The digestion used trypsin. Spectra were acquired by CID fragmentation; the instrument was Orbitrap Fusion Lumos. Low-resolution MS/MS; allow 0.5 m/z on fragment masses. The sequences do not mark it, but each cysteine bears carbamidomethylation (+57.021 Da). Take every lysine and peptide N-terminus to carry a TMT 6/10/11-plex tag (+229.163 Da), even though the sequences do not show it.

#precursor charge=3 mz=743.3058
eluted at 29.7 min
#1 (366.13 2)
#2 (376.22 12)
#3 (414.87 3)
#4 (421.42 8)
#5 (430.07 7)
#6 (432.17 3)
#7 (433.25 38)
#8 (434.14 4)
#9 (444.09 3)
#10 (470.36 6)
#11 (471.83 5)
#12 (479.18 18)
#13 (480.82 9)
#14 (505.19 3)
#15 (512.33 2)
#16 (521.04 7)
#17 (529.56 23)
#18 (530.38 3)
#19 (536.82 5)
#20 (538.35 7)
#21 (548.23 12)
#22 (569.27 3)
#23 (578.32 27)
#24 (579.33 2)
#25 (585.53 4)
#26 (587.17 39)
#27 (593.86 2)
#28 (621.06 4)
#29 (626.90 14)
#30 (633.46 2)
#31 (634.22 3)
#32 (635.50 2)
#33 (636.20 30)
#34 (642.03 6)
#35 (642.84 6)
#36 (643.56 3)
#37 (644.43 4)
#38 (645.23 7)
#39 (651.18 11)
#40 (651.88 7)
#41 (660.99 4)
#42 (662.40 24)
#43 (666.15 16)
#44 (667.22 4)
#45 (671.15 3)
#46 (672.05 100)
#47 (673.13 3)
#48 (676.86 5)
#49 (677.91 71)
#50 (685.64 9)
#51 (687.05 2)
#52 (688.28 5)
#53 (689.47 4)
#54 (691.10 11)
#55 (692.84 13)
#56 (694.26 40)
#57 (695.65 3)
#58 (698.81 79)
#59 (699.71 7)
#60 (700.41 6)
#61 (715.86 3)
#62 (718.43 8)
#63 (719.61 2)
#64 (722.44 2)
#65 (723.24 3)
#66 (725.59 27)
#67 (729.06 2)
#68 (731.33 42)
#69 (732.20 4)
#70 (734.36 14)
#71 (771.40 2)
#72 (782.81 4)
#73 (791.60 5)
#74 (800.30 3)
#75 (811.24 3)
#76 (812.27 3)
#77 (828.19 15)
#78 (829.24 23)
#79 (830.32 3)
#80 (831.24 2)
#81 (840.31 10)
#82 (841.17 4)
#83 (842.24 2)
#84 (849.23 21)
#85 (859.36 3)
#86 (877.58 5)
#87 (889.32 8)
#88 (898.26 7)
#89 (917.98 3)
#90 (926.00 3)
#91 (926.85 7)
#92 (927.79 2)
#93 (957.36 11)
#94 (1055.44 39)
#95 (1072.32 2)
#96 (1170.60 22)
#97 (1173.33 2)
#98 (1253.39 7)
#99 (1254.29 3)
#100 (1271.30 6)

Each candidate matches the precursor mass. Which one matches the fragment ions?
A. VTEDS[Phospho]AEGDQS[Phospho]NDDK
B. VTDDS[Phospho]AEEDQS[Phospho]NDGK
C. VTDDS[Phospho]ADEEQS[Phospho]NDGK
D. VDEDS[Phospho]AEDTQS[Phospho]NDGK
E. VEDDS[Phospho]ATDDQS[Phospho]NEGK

Answer: D
Matched b and y ions stand at 6 for A, 15 for B, 13 for C, 20 for D and 8 for E.

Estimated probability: 99%
Ion assignments: 376.22 is y1, 433.25 is y2, 434.14 is y2 isotope, 444.09 is b2, 479.18 is b7-H3PO4²⁺ or y6²⁺, 480.82 is y7-H3PO4²⁺, 529.56 is y7²⁺, 548.23 is y3, 578.32 is y8-H2O²⁺, 587.17 is y8²⁺ or b9-H3PO4²⁺, 636.20 is b9²⁺, 651.18 is b10-H3PO4²⁺, 662.40 is y4, 688.28 is b4, 731.33 is y5-H3PO4, 732.20 is y5-H3PO4 isotope, 828.19 is y12²⁺ or b6-H3PO4, 829.24 is y5, 830.32 is y5 isotope, 849.23 is b13-H3PO4²⁺, 859.36 is y6-H3PO4, 957.36 is y6, 1055.44 is b7, 1072.32 is b8-H3PO4, 1170.60 is b8, 1271.30 is b9